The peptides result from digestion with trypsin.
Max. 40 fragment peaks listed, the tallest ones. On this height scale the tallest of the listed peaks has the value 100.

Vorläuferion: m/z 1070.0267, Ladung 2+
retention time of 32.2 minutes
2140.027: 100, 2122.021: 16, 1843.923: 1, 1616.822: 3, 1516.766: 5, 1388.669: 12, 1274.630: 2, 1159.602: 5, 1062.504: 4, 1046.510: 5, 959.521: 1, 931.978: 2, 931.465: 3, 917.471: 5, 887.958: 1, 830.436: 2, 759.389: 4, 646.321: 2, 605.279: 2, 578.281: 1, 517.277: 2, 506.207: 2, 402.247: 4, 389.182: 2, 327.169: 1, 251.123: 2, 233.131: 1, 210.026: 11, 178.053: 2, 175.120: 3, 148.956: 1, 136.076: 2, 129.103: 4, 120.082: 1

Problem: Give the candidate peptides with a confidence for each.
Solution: MFSGTVKNDIESAIEDNIR
Match confidence: very high, 99%
Runners-up: none

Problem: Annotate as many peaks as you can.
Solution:
120.082 immonium F
175.120 y1
251.123 a2
402.247 y3
506.207 b5-H2O
517.277 y4
605.279 b6-H2O
646.321 y5
759.389 y6
830.436 y7
917.471 y8
1046.510 y9
1159.602 y10
1274.630 y11
1388.669 y12
1516.766 y13
1843.923 y17-NH3

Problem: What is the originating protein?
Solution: HAM1-like N-terminal domain-containing protein (ACA1_113500, L8H497), residues 624 to 642.

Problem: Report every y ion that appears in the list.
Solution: y1, y3, y4, y5, y6, y7, y8, y9, y10, y11, y12 and y13.

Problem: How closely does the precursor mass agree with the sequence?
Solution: Theoretical m/z = 1070.0230, thus error = +3.5 ppm.

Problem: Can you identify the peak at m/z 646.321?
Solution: m/z 646.321 represents y5, namely the last 5 residues (EDNIR), charge 1+.